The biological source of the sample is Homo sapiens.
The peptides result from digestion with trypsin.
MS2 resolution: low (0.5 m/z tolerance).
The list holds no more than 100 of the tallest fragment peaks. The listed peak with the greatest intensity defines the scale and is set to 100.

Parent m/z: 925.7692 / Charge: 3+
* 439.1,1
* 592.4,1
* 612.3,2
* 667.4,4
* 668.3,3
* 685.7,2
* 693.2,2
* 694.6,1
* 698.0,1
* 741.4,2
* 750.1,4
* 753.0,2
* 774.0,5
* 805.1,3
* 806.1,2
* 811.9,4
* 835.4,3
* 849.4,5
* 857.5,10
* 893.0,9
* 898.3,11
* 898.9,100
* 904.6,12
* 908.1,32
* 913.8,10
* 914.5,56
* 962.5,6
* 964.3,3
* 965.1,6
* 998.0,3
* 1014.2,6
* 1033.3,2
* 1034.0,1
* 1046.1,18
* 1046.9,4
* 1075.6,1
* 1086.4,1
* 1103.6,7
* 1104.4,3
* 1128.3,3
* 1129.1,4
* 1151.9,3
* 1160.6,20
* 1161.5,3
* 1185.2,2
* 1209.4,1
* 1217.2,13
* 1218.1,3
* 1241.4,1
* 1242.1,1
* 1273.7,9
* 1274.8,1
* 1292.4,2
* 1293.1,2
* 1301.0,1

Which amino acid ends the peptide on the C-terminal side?
R = arginine.

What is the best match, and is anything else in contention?
1. QTIINDYITSQQM[+15.9949]HHNAATAM[+15.9949]AQR (0.99)

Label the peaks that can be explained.
- y6, 693.2
- y8, 835.4
- y13(2+), 750.1
- y15(2+), 857.5
- y16(2+), 908.1
- y18(2+), 1046.1
- y19(2+), 1103.6
- y20(2+), 1160.6
- y21(2+), 1217.2
- y21(3+), 811.9
- y22(2+), 1273.7
- b15(2+), 913.8
- b20(2+), 1128.3
- y16-H2O(2+), 898.9
- b6-H2O, 667.4

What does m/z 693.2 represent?
Peak m/z 693.2 -> y6: the last 6 residues (TAMAQR), charge 1+.

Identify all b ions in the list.
b15 and b20.

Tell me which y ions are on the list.
y6, y8, y13, y15, y16, y18, y19, y20, y21 and y22.

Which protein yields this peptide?
Nuclear receptor corepressor 2 (NCOR2, Q9Y618), residues 1683 to 1706.